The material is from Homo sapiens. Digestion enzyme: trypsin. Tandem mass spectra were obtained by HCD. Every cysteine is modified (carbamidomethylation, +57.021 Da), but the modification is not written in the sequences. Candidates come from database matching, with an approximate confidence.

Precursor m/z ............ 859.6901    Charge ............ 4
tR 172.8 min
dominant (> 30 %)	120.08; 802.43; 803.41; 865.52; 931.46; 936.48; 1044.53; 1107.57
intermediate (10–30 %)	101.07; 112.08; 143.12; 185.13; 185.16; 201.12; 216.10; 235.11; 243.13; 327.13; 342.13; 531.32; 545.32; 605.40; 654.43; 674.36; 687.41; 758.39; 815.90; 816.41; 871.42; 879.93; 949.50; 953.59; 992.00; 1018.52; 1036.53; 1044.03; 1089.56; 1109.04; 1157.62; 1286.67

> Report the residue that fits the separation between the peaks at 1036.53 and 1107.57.
They sit 71.04 apart, and that matches alanine (A) (residue mass 71.04).

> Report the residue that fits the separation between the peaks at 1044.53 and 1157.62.
Subtraction gives 113.09, which matches the residue mass of leucine or isoleucine (L/I) (113.08).

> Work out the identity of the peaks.
120.08 → Imm-F
1044.53 → y8
802.43 → b7
931.46 → y7
1107.57 → b10
936.48 → y15^2+
216.10 → int SQ
879.93 → y14^2+
1044.03 → y17^2+
871.42 → y14-NH3^2+
816.41 → y13^2+ isotope
1157.62 → y9
101.07 → Imm-Q
185.13 → int AL
243.13 → int LE
815.90 → y13^2+
674.36 → y5
758.39 → y12^2+
687.41 → b6
1018.52 → b9-H2O
545.32 → y4
1036.53 → b9
1089.56 → b10-H2O
949.50 → b8
1286.67 → y10
235.11 → int FS
992.00 → y16-NH3^2+

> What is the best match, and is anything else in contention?
[+42.0106]-SSKLTKDFSALESQLQDTQELLQEENRQK - 0.90; SSKLTK[+42.0106]DFSALESQLQDTQELLQEENRQK - 0.10

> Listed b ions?
b6, b7, b8, b9 and b10.

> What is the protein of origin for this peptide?
Myosin-9 (MYH9, P35579), residues 1296 to 1324.

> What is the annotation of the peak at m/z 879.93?
Ion y14^2+ is the peak at m/z 879.93: the last 14 residues (QDTQELLQEENRQK), charge 2+.

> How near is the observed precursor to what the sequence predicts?
Expected m/z 859.6864; deviation +4.3 ppm.